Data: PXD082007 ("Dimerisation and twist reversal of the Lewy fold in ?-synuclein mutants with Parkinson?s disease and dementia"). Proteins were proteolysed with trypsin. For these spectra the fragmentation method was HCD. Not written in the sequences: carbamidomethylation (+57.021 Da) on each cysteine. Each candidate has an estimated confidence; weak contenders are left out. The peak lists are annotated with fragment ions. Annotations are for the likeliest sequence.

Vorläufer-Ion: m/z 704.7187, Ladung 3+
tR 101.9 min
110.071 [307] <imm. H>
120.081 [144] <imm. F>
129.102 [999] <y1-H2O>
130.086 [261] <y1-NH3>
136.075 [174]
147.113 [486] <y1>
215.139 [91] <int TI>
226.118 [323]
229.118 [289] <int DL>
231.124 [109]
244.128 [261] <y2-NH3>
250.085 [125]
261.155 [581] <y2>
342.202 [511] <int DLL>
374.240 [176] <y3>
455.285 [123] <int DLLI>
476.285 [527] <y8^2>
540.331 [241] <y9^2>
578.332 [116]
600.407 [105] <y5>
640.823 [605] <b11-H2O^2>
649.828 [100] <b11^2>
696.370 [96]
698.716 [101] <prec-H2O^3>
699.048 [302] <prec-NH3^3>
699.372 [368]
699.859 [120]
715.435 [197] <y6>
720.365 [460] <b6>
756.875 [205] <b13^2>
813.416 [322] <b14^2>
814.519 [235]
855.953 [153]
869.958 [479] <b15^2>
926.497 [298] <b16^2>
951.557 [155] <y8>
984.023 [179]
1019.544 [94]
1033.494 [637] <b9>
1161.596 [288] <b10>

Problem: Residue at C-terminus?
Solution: That is lysine (K).

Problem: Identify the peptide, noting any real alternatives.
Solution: FSDRTIPTDKHVDLLINK (0.99)

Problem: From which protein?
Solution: Sterol carrier protein 2 (SCP2, P22307), residues 133 to 150.